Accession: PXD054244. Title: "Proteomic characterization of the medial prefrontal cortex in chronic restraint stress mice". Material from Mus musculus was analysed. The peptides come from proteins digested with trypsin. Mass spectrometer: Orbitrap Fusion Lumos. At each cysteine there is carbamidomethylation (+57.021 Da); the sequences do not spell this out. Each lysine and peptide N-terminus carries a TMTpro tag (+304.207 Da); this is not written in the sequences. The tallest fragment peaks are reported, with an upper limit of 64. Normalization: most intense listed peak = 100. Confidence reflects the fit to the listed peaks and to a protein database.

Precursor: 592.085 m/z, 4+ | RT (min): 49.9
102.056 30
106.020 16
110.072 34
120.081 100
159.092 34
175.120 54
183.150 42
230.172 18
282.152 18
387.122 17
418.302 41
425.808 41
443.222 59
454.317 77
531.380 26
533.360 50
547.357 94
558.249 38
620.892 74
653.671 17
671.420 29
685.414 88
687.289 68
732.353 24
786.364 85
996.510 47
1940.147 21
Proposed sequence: LKGWFEPIVEDMHR
Assignment confidence: 0.99
Modified residues: only the fixed ones
Calculated monoisotopic mass: 2364.2910 Da
Intensity explained: 78%
Backbone bonds with an ion: 11 of 13
Source protein: Apolipoprotein E (Apoe, P08226)
Organism: Mus musculus
Order taken from the database: P7-I8, M12-H13
Explained peaks: 102.06 -> Imm-E | 110.07 -> Imm-H | 120.08 -> Imm-F | 159.09 -> Imm-W | 175.12 -> y_1 | 418.30 -> b_1 | 425.81 -> b_2 2+ | 443.22 -> y_3 | 454.32 -> b_3 2+ | 547.36 -> b_4 2+ | 558.25 -> y_4 | 620.89 -> b_5 2+ | 685.41 -> b_6 2+ | 687.29 -> y_5 | 786.36 -> y_6 | 996.51 -> y_8